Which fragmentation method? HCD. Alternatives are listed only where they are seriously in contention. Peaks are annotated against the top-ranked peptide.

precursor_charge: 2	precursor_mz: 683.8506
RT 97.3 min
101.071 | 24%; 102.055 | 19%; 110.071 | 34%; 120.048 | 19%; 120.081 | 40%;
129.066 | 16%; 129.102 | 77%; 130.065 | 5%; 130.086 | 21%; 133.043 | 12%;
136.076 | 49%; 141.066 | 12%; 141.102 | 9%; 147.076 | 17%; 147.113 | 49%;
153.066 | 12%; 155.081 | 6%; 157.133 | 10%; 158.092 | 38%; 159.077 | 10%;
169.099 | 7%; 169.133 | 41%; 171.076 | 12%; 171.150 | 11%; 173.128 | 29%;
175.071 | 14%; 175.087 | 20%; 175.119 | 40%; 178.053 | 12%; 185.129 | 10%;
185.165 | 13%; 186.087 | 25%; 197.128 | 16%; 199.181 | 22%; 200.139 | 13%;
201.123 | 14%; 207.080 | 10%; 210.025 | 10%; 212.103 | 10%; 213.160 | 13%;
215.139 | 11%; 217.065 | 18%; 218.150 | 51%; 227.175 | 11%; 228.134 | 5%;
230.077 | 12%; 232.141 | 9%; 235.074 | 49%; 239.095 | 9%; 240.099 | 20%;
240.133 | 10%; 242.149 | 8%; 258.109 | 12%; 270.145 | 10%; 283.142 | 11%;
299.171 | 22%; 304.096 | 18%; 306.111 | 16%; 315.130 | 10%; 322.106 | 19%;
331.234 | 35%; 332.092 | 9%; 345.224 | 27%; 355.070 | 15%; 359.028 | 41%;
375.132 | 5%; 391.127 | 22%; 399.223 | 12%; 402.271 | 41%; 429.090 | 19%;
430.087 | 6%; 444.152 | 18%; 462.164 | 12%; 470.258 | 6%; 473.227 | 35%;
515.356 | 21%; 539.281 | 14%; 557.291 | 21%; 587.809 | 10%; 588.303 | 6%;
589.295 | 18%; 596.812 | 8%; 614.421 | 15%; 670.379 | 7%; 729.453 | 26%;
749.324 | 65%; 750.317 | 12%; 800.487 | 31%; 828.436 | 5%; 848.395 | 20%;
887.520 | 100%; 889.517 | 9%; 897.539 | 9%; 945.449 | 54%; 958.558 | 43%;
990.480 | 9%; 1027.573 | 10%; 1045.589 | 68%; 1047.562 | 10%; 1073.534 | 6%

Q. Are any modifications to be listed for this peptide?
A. Yes: oxidation on M3.

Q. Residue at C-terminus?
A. That is lysine (K).

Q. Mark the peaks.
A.
147.113 y1 +K
218.150 y2 +A
331.234 y3 +L
402.271 y4 +A
515.356 y5 +L
614.421 y6 +V
729.453 y7 +D
800.487 y8 +A
887.520 y9 +S
958.558 y10 +A
1045.589 y11 +S
596.812 y12++ +M[Oxidation]
175.071 b2 +SS
322.106 b3 +M[Oxidation]
129.102 y1-H2O
130.086 y1-NH3
200.139 y2-H2O
201.123 y2-NH3
1027.573 y11-H2O
587.809 y12-H2O++
588.303 y12-NH3++
258.109 b3-CH4SO
304.096 b3-H2O
391.127 b4-H2O
462.164 b5-H2O
147.076 a2
306.111 M[Oxidation]SA internal
399.223 ADVL internal

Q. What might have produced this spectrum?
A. SSM[Oxidation]SASADVLALAK
Chance of being right: 0.99

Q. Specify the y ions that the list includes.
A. y1, y2, y3, y4, y5, y6, y7, y8, y9, y10, y11 and y12.

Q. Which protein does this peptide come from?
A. Putative cytochrome b-c1 complex subunit Rieske-like protein 1 (UQCRFS1P1, P0C7P4), residues 147 to 160 (shared; other genes: 1).